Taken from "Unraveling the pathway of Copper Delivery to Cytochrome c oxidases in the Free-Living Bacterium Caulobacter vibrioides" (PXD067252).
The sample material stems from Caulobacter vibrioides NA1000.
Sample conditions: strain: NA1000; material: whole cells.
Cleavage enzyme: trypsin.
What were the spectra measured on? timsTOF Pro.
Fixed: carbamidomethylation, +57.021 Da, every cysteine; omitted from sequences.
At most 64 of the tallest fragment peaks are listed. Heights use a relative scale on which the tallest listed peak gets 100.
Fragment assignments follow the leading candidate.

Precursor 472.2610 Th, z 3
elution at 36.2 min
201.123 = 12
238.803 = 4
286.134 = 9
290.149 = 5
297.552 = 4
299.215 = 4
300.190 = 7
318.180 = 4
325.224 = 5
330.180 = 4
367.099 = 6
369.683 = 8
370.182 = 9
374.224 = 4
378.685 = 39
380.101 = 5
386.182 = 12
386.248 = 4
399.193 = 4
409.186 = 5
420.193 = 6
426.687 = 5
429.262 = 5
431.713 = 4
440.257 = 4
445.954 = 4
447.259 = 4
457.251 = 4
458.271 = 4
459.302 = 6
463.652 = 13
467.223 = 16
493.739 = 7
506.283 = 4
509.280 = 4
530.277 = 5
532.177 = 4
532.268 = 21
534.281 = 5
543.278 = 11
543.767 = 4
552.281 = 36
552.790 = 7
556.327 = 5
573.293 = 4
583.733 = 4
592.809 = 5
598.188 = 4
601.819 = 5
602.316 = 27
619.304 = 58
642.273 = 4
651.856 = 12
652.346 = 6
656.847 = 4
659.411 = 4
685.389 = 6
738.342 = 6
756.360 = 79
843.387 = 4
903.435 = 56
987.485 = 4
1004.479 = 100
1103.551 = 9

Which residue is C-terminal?
Arginine, symbol R.

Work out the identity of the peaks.
| m/z | ion |
|---|---|
| 290.149 | y2+ +DR |
| 532.268 | y4+ +LE |
| 619.304 | y5+ +S |
| 756.360 | y6+ +H |
| 378.685 | y6++ |
| 903.435 | y7+ +F |
| 1004.479 | y8+ +T |
| 1103.551 | y9+ +V |
| 552.281 | y9++ |
| 601.819 | y10++ +V |
| 659.411 | b6+ |
| 738.342 | y6-H2O+ |
| 369.683 | y6-H2O++ |
| 493.739 | y8-H2O++ |
| 543.278 | y9-H2O++ |
| 543.767 | y9-NH3++ |
| 592.809 | y10-H2O++ |
| 201.123 | int(VT) |
| 300.190 | int(VVT) |
| 386.182 | int(TFH) |
| 447.259 | int(VVTF) |
| 467.223 | int(HSLE) |

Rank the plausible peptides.
LVVVTFHSLEDR 99%

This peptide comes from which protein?
Ribosomal RNA small subunit methyltransferase H (rsmH, B8H0A2), residues 228 to 239.

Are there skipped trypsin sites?
Zero.

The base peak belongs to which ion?
m/z 1004.479 is due to y8+, that is, the last 8 residues (TFHSLEDR), charge 1+.

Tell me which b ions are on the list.
b6.